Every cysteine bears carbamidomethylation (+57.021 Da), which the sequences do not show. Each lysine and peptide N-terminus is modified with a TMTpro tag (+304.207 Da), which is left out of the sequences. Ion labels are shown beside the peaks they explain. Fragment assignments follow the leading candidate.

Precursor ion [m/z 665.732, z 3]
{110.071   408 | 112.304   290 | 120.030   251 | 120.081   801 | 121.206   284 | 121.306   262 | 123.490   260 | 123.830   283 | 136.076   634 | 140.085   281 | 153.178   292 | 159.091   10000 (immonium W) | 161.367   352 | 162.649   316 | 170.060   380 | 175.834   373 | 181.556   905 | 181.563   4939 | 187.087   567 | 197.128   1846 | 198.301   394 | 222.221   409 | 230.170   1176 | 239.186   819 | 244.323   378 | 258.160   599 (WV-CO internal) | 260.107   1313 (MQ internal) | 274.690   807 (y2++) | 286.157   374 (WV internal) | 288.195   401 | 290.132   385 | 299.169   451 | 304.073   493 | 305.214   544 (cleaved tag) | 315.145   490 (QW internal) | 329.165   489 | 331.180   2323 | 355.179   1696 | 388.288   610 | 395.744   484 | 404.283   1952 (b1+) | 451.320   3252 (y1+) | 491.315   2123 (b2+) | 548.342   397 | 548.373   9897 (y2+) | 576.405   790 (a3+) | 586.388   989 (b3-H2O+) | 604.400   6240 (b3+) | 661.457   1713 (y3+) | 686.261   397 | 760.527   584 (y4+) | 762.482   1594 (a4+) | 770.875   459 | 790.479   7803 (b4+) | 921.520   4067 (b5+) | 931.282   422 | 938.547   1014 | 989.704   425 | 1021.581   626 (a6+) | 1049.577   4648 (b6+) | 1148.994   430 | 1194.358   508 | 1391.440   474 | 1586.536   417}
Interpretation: VSLWMQWVLPK
Estimated confidence: 0.99
Calculated mass: 1994.1673 Da
Backbone bonds with an ion: 10 of 10
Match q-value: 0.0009
Neutral mass: 1994.174 Da
Order taken from the database: none

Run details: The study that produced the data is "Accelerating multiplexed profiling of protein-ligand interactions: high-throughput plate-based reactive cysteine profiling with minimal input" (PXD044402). Taxonomy: Homo sapiens. Conditions of this sample: strain: HEK293T; material: cell lysate; extract: DBIA-labelled cysteine peptides, streptavidin enrichment. Digest: trypsin. Mass spectrometer: Orbitrap Eclipse. Fragmentation method: HCD.